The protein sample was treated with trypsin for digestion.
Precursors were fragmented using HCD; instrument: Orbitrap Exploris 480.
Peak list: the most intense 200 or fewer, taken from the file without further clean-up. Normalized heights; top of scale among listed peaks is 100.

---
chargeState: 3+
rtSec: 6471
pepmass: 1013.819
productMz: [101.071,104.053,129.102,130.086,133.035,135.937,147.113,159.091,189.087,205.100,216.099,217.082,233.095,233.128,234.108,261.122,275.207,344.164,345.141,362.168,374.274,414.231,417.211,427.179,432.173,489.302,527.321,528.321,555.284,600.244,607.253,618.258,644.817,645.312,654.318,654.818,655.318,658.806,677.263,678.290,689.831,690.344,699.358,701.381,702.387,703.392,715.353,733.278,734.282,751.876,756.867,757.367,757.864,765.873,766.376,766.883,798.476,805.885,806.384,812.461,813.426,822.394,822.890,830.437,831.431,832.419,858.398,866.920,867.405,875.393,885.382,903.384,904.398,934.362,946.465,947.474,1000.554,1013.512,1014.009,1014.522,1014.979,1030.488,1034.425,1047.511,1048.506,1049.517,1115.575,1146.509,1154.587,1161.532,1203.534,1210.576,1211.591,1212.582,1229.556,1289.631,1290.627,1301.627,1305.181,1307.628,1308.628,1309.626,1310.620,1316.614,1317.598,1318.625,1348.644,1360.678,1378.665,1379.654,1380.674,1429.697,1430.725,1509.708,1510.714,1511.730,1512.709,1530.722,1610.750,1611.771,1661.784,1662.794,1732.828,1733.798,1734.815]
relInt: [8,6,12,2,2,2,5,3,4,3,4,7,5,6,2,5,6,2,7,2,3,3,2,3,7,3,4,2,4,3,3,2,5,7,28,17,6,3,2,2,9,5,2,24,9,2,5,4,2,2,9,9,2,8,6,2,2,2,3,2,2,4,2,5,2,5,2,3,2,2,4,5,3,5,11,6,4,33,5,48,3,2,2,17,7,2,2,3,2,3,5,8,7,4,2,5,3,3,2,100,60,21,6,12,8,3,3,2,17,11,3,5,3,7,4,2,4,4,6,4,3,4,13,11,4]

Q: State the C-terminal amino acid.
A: K, lysine.

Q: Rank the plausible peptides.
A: SEQSWDGLKDGILTMAPYTNMPDDVKK (prob. 0.99)

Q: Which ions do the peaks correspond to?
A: 101.071 -> imm(Q); 104.053 -> imm(M); 129.102 -> y1-H2O; 130.086 -> y1-NH3; 147.113 -> y1; 159.091 -> imm(W); 189.087 -> a2; 205.100 -> internal TM-CO; 216.099 -> internal QS; 217.082 -> b2; 233.095 -> internal TM; 233.128 -> internal PY-CO; 261.122 -> internal PY; 275.207 -> y2; 345.141 -> b3; 362.168 -> internal PYT; 374.274 -> y3; 427.179 -> internal PDDV; 432.173 -> b4; 489.302 -> y4; 600.244 -> b5-H2O; 607.253 -> internal PYTNM; 618.258 -> b5; 645.312 -> y11-H2O^2; 654.318 -> y11^2; 654.818 -> y11^2 13C; 655.318 -> y11^2 13C2; 658.806 -> b12^2; 689.831 -> y12^2; 701.381 -> y6; 702.387 -> y6 13C; 703.392 -> y6 13C2; 715.353 -> b13^2; 733.278 -> b6; 734.282 -> b6 13C; 756.867 -> b14-H2O^2; 757.367 -> b14-H2O^2 13C; 757.864 -> b14-H2O^2 13C2; 765.873 -> b14^2; 766.376 -> b14^2 13C; 766.883 -> b14^2 13C2; 805.885 -> y14^2; 806.384 -> y14^2 13C; 822.394 -> b15-H2O^2; 822.890 -> b15-H2O^2 13C; 832.419 -> y7; 858.398 -> b16-NH3^2; 866.920 -> b16^2; 875.393 -> a8; 885.382 -> b8-H2O; 903.384 -> b8; 946.465 -> y8; 947.474 -> y8 13C; 1030.488 -> y9-NH3; 1047.511 -> y9; 1048.506 -> y9 13C; 1049.517 -> y9 13C2; 1146.509 -> b10; 1161.532 -> b21-NH3^2; 1203.534 -> b11; 1210.576 -> y10; 1289.631 -> y11-H2O; 1290.627 -> y11-H2O 13C; 1307.628 -> y11; 1308.628 -> y11 13C; 1309.626 -> y11 13C2; 1310.620 -> y11 13C3; 1316.614 -> b12; 1378.665 -> y12; 1429.697 -> b13; 1509.708 -> y13; 1510.714 -> y13 13C; 1530.722 -> b14; 1610.750 -> y14; 1661.784 -> b15; 1662.794 -> b15 13C; 1732.828 -> b16

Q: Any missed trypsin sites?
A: Cleavage did not occur after K9 and K26; the total is 2.

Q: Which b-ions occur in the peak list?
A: b2, b3, b4, b5, b6, b8, b10, b11, b12, b13, b14, b15 and b16.

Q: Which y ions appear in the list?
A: y1, y2, y3, y4, y6, y7, y8, y9, y10, y11, y12, y13 and y14.

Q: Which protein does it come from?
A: Basic membrane lipoprotein (bmpA, Q1MGQ4, Rhizobium johnstonii), residues 274 to 300 (not unique: other genes encoding it, 5).